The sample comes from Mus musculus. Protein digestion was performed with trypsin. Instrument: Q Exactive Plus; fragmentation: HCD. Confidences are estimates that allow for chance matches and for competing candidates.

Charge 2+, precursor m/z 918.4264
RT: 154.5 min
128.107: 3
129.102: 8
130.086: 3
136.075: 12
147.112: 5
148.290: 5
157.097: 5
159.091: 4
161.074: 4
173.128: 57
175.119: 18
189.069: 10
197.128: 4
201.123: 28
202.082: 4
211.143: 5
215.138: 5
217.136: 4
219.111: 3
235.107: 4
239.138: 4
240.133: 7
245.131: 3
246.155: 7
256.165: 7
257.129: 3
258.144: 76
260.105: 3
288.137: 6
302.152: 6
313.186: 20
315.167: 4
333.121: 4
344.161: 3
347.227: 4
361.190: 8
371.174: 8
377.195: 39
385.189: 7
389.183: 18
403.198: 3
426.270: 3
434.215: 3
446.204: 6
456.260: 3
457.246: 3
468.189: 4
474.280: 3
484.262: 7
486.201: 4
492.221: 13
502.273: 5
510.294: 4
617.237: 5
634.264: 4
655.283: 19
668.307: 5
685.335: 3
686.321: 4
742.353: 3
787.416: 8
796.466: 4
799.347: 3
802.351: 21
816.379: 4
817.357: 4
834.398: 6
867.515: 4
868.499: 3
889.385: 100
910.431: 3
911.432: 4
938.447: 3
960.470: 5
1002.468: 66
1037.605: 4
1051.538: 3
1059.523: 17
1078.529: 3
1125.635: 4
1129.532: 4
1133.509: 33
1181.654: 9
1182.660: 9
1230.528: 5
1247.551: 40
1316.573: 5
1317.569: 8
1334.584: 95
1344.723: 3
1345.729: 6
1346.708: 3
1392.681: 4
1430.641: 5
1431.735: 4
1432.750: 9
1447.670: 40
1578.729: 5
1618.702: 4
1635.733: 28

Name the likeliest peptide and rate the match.
1) TVGMLSNMISFYDMAR - almost certain, 99%

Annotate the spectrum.
889.39 is y7; 1334.58 is y11; 258.14 is b3; 1002.47 is y8; 173.13 is a2; 1447.67 is y12; 1247.55 is y10; 377.20 is y3; 1133.51 is y9; 201.12 is b2; 1635.73 is y14; 802.35 is y6; 655.28 is y5; 175.12 is y1; 389.18 is b4; 492.22 is y4; 136.08 is imm(Y); 189.07 is int GM; 371.17 is b4-H2O; 129.10 is int VG-CO; 361.19 is a4; 484.26 is b5-H2O; 246.16 is y2; 240.13 is b3-H2O; 302.15 is int GML; 288.14 is int VGM; 446.20 is int MLSN; 1430.64 is y12-NH3; 1230.53 is y10-NH3; 1316.57 is y11-H2O; 502.27 is b5; 157.10 is int VG; 161.07 is int GM-CO; 1618.70 is y14-NH3; 686.32 is b7-NH3; 333.12 is int SNM; 217.14 is int ML-CO; 202.08 is int SN; 817.36 is b8-NH3; 315.17 is int LSN; 235.11 is int SF; 816.38 is b8-H2O; 245.13 is int ML; 685.34 is b7-H2O

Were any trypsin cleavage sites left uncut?
No, none.

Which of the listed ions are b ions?
b2, b3, b4 and b5.

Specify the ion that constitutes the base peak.
At m/z 889.385: y7, corresponding to the last 7 residues (SFYDMAR), charge 1+.

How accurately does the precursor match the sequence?
Calculation gives m/z 918.4281, hence an error of -1.8 ppm.